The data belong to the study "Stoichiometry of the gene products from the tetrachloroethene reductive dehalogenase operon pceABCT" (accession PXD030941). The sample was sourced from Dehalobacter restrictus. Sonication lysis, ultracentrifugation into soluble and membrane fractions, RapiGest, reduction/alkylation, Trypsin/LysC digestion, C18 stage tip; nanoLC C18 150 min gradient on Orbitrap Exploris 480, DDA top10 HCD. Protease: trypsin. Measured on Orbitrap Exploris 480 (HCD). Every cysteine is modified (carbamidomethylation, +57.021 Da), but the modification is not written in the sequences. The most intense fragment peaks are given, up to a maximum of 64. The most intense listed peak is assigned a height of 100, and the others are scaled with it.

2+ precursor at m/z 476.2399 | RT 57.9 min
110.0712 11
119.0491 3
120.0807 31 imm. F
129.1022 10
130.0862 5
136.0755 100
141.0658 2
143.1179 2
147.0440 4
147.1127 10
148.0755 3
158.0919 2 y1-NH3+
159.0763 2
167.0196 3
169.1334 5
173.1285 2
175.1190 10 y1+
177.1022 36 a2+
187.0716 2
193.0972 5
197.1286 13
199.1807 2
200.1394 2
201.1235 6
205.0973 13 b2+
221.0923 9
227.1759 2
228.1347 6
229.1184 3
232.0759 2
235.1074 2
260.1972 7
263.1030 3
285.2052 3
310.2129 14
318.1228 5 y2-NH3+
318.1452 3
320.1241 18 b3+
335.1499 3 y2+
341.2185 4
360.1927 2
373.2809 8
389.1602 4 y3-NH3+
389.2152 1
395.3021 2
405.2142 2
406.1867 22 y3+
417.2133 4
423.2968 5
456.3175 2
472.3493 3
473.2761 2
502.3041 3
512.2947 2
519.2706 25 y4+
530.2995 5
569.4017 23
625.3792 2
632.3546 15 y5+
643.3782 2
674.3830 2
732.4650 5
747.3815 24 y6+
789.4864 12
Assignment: GFDLIACR (70%) / GFDLLACR (30%)
Likely also present: YGYPVILK [z=2] - y1+ 147.1127, b2+ 221.0923, y2+ 260.1972, y3+ 373.2809, y4+ 472.3493, y5+ 569.4017, y6+ 732.4650, y7+ 789.4864